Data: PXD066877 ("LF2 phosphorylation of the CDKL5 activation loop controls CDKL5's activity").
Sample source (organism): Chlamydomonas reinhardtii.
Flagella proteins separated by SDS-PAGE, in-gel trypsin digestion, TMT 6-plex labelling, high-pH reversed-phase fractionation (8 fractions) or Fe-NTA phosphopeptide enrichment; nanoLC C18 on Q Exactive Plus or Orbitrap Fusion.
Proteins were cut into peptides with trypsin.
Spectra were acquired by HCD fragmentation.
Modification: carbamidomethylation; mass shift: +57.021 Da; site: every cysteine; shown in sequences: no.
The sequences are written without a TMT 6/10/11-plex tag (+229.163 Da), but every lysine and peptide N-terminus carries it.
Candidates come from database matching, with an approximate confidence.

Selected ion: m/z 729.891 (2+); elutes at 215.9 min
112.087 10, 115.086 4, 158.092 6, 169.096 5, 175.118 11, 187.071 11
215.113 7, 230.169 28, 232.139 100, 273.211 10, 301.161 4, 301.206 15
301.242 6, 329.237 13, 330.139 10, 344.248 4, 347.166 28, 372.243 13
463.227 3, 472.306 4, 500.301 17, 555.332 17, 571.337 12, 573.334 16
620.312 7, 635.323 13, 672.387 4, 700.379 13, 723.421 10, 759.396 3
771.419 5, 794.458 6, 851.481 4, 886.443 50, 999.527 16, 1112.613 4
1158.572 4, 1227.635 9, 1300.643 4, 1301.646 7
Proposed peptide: AAQAEADLIN(deam)GR, probability 0.99
Mods: deamidation on N10
Molecular formula: C58[13C]4H104N17[15N]O22
Calculated mass: 1457.7677 Da
Intensity explained: 80%
Backbone bonds with an ion: 11 of 11
Neutral mass: 1457.767 Da
Order not shown by the fragments: none
Ion assignments: immonium R-NH3 = 112.087; y1-NH3 = 158.092; y1 = 175.118; internal AD = 187.071; y2-NH3 = 215.113; cleaved tag = 230.169; y2 = 232.139; a1 = 273.211; b1 = 301.206; y3-NH3 = 330.139; a2 = 344.248; y3 = 347.166; b2 = 372.243; a3 = 472.306; b3 = 500.301; b4 = 571.337; y5 = 573.334; a5 = 672.387; b5 = 700.379; y7 = 759.396; b6 = 771.419; b7 = 886.443; b8 = 999.527; b9 = 1112.613; y11 = 1158.572; b10 = 1227.635